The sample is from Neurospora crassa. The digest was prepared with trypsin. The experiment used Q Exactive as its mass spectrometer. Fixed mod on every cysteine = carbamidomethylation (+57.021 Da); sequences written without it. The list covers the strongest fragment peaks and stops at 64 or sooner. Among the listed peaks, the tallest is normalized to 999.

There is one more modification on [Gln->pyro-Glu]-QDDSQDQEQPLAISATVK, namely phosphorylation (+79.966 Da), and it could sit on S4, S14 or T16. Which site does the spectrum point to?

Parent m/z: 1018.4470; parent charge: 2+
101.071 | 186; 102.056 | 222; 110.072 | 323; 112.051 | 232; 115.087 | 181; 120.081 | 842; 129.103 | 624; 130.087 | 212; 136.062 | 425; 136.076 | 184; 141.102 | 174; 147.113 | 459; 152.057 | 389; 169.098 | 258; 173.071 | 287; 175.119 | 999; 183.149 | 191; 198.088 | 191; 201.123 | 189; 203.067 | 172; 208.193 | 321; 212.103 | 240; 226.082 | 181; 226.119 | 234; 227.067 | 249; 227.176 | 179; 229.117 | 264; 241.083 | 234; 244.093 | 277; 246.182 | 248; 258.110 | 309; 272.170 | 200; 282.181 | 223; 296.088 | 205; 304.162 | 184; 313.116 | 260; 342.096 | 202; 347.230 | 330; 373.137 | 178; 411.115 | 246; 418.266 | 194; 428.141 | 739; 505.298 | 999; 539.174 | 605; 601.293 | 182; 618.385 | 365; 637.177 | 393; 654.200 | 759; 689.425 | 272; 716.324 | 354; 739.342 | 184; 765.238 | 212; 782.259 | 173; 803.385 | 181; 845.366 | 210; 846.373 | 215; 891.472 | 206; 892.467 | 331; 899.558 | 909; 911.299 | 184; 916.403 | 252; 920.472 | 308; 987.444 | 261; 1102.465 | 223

S4 bears the modification, and the peptide is [Gln->pyro-Glu]-QDDS[Phospho]QDQEQPLAISATVK. Judged by y6 at 618.385, y7 at 689.425 and y9 at 899.558, the fit is to S4 and not to S14. On the basis of y3 at 347.230, y6 at 618.385 and y9 at 899.558, the site that fits is S4, not T16.

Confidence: very strong, 99%
Explained peaks: 101.071 is Q immonium, 102.056 is E immonium, 129.103 is y1-H2O, 130.087 is y1-NH3, 147.113 is y1, 227.067 is b2, 246.182 is y2, 282.181 is internal PLA, 342.096 is b3, 347.230 is y3, 373.137 is internal DQE, 411.115 is b4-H3PO4, 418.266 is y4, 505.298 is y5, 539.174 is b5-H3PO4, 618.385 is y6, 654.200 is b6-H3PO4, 689.425 is y7, 782.259 is b7-H3PO4, 899.558 is y9, 911.299 is b8-H3PO4